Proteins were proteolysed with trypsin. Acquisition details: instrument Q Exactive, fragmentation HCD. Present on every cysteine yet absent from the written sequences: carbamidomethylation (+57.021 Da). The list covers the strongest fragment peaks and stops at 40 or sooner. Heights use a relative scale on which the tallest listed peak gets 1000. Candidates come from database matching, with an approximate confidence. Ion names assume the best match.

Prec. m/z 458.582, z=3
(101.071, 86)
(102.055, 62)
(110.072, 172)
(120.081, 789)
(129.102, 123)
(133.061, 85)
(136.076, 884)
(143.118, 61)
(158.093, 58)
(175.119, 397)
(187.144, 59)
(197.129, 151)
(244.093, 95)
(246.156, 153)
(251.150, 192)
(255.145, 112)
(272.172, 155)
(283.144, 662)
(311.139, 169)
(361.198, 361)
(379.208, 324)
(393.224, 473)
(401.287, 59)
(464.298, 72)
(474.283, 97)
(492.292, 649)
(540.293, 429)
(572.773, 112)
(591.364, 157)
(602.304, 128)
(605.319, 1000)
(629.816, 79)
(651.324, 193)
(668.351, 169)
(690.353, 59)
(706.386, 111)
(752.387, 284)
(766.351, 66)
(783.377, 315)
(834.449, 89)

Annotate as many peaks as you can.
175.119 -> y1, 246.156 -> y2, 393.224 -> y3, 540.293 -> y4, 668.351 -> y5, 783.377 -> y6, 251.150 -> b2, 379.208 -> b3, 492.292 -> b4, 591.364 -> b5, 706.386 -> b6, 834.449 -> b7, 158.093 -> y1-NH3, 651.324 -> y5-NH3, 766.351 -> y6-NH3, 361.198 -> b3-H2O, 474.283 -> b4-H2O, 464.298 -> a4, 244.093 -> internal DQ, 101.071 -> Q immonium, 110.072 -> H immonium, 120.081 -> F immonium

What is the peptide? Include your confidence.
HLQLVDQFFAR
Estimated confidence: 0.99

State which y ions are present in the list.
y1, y2, y3, y4, y5 and y6.

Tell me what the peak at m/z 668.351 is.
Ion y5 is the peak at m/z 668.351: the last 5 residues (QFFAR), charge 1+.

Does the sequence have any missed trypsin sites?
No, none.

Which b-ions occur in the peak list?
b2, b3, b4, b5, b6 and b7.